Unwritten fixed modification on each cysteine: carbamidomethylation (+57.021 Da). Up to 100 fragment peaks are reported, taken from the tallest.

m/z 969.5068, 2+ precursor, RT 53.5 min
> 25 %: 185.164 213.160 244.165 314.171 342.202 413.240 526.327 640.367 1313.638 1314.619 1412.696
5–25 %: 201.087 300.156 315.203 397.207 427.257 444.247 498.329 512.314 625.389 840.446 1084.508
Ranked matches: {"LVEAIVTQEDAEPVEAPK": 0.99}
Modifications: none; Monoisotopic mass: 1936.9993 Da; Mass error: -0.1 ppm; Explained intensity: 91%; Order not fixed by the main ion series: L1-V2, T7-Q8, E9-D10, A11-E12, P13-V14, P17-K18
Explained peaks:
ion	m/z
b4	413.240
y6	640.367
y12	1313.638
a2	185.164
y13	1412.696
b2	213.160
b5	526.327
y2	244.165
b3	342.202
int. EAI	314.171
y3	315.203
y10	1084.508
a5	498.329
y8	840.446
int. VEA	300.156
int. AEPV	397.207
y4	444.247
b6	625.389
int. EA	201.087

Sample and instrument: The proteins packaged in purified particles of medusavirus, a large DNA virus from hot spring water that infects Acanthamoeba, were identified. A single shotgun proteomics run of the purified virions was acquired. Virions purified by sucrose gradient, lysed in 0.5% SDS at 65°C, TCA precipitated, reduced with DTT, alkylated with iodoacetamide, trypsin digested; nanoLC-MS/MS on EASY-nLC 1200 with Q Exactive Plus, Mascot search. The sample: organism: Medusavirus; material: purified virus particles; extract: whole virion proteins, tryptic digest; genome: AP018495. Digestion was done with trypsin. Run on Q Exactive Plus.